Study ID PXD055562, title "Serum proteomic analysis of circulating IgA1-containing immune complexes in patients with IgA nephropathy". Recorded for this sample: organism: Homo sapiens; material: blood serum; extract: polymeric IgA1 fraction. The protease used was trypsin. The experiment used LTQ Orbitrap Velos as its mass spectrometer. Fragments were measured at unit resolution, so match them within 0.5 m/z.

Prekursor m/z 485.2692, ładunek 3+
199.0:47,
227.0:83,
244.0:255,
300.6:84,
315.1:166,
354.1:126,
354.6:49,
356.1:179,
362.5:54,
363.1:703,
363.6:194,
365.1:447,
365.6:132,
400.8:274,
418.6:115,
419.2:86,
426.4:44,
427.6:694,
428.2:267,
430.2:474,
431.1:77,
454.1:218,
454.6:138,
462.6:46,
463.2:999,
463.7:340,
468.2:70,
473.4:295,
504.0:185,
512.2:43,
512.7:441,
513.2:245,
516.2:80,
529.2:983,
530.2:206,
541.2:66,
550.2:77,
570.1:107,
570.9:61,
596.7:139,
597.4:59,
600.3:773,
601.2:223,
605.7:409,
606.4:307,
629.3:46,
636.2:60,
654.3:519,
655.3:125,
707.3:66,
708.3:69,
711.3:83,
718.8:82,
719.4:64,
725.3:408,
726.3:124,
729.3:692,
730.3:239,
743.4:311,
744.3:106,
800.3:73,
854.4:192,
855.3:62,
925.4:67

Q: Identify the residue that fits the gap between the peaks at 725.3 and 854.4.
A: Peak-to-peak difference 129.1; matches glutamate (E), residue mass 129.0.

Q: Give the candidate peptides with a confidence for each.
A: QLIADLAEAVDAPK
Estimated probability: 99%
Could also be: none

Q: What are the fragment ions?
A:
| m/z | ion |
|---|---|
| 244.0 | y2 |
| 300.6 | y6 2+ |
| 315.1 | y3 |
| 354.1 | b7-H2O 2+ |
| 363.1 | b7 2+ |
| 365.1 | y7 2+ |
| 400.8 | y8 2+ |
| 427.6 | b8 2+ |
| 430.2 | y4 |
| 431.1 | y4 13C |
| 463.2 | b9 2+ |
| 512.2 | y5-NH3 |
| 512.7 | b10 2+ |
| 529.2 | y5 |
| 530.2 | y5 13C |
| 541.2 | b5 |
| 550.2 | y11 2+ |
| 570.1 | b11 2+ |
| 596.7 | b12-H2O 2+ |
| 600.3 | y6 |
| 601.2 | y6 13C |
| 605.7 | b12 2+ |
| 636.2 | b6-H2O |
| 654.3 | b6 or b13 2+ |
| 707.3 | b7-H2O |
| 711.3 | y7-H2O |
| 725.3 | b7 |
| 726.3 | b7 13C |
| 729.3 | y7 |
| 730.3 | y7 13C |
| 800.3 | y8 |
| 854.4 | b8 |
| 855.3 | b8 13C |
| 925.4 | b9 |

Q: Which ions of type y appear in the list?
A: y2, y3, y4, y5, y6, y7, y8 and y11.

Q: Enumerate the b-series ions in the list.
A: b5, b7, b8, b9, b10, b11 and b12.

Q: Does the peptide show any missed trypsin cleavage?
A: No missed cleavages.

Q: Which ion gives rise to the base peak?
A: The ion b9 2+ gives the peak at m/z 463.2; it corresponds to the first 9 residues (QLIADLAEA), charge 2+.